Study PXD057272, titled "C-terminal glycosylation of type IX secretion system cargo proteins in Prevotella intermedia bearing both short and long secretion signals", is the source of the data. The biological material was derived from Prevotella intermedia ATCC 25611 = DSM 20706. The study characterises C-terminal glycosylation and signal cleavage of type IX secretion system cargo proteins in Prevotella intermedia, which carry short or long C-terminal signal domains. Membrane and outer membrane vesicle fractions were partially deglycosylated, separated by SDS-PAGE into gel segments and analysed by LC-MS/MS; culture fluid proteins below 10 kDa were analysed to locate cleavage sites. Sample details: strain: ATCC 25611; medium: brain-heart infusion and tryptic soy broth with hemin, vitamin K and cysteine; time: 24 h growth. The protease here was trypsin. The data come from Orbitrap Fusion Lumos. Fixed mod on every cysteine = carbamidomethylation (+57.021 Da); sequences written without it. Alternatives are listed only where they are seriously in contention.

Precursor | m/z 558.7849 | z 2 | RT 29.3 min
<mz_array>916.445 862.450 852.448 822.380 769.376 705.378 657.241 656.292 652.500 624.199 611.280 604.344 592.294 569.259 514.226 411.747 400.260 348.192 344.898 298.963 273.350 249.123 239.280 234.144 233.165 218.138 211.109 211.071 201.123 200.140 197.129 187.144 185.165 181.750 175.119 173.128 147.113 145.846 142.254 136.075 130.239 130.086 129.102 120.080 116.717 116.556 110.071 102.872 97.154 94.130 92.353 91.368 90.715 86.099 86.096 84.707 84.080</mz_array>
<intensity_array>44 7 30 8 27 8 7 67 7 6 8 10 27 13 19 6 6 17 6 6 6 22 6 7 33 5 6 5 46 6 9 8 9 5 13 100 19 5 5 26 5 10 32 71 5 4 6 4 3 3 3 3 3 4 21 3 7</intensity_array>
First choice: SIFISSTM(+15.99)SK (confidence 0.99)
Calculated mass: 1115.5533 Da
Explained intensity: 64%
From protein: Large ribosomal subunit protein uL1 (rplA, A0A0H5B650)
Species: Prevotella intermedia
Observed mass: 1115.555 Da
Order not shown by the fragments: S1-I2, S6-M8
Peak assignments: 84.08 (Imm-K-NH3), 86.10 (Imm-L/I), 120.08 (Imm-F), 129.10 (y1-H2O), 130.09 (y1-NH3), 147.11 (y1), 173.13 (a2), 201.12 (b2), 234.14 (y2), 348.19 (b3), 569.26 (y5), 592.29 (y6-CH4SO), 656.29 (y6), 705.38 (y7-CH4SO), 769.38 (y7), 852.45 (y8-CH4SO), 916.45 (y8)